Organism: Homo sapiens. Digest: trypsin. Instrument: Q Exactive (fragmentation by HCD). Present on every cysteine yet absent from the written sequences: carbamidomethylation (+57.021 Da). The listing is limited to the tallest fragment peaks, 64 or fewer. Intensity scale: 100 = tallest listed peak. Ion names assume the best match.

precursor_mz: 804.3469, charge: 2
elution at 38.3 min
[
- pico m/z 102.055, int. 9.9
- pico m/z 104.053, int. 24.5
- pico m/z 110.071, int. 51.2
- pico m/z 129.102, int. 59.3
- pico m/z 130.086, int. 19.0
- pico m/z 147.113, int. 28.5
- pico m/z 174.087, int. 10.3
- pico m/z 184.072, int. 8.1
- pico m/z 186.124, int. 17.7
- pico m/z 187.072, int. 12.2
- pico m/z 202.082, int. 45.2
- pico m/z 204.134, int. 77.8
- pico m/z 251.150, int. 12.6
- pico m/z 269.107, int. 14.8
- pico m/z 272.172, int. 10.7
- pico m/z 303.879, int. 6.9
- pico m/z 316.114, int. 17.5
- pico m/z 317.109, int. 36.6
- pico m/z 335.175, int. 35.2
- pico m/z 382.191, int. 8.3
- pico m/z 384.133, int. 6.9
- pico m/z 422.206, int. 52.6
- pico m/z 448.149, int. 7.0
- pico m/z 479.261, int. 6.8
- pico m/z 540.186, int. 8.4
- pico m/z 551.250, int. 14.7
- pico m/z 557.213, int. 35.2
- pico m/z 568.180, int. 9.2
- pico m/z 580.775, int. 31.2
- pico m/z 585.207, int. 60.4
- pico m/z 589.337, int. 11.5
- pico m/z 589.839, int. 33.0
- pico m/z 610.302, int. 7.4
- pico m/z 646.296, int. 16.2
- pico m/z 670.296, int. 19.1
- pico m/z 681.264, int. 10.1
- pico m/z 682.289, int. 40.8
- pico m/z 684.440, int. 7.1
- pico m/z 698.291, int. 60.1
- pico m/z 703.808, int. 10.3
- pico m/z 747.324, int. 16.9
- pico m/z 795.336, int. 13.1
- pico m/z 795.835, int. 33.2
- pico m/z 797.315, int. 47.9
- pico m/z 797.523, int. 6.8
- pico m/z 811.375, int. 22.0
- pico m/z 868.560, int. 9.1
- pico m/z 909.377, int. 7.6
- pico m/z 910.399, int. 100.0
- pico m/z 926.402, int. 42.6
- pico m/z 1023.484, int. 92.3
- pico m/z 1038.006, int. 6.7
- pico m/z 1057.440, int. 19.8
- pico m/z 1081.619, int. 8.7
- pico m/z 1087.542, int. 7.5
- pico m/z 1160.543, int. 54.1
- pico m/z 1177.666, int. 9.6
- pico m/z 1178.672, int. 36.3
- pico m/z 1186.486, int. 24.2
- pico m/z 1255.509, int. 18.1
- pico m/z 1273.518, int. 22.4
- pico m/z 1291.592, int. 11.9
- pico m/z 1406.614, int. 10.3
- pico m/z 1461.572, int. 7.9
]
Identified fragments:
- 147.11: y1 +K
- 204.13: y2 +G
- 335.18: y3 +M
- 422.21: y4 +S
- 551.25: y5 +E
- 682.29: y6 +M
- 797.32: y7 +D
- 910.40: y8 +L
- 1023.48: y9 +L
- 1160.54: y10 +H
- 580.78: y10++
- 1291.59: y11 +M
- 646.30: y11++
- 1406.61: y12 +D
- 703.81: y12++
- 747.32: y13++ +S
- 202.08: b2 +NS
- 317.11: b3 +D
- 448.15: b4 +M
- 585.21: b5 +H
- 698.29: b6 +L
- 811.38: b7 +L
- 926.40: b8 +D
- 1057.44: b9 +M
- 1186.49: b10 +E
- 1273.52: b11 +S
- 1461.57: b13 +MG
- 129.10: y1-H2O
- 130.09: y1-NH3
- 186.12: y2-H2O
- 184.07: b2-H2O
- 568.18: b5-NH3
- 681.26: b6-NH3
- 909.38: b8-NH3
- 1255.51: b11-H2O
- 174.09: a2
- 557.21: a5
- 670.30: a6
- 795.34: p-H2O++
- 795.84: p-NH3++
- 251.15: int. HL
- 269.11: int. MH
- 382.19: int. MHL
- 384.13: int. DMH
- 479.26: int. HLLD
- 102.06: E immonium
- 104.05: M immonium
- 110.07: H immonium
Peptide call: NSDMHLLDMESMGK
Confidence: 99%
Mods: none
Elemental formula: C64H106N18O24S3
Error: +0.2 ppm
Intensity explained: 87%
Bond coverage: 13 of 13
Protein match: Rab GTPase-activating protein 1-like (RABGAP1L, Q5R372)
Residues: 343-356
Order not fixed by the main ion series: none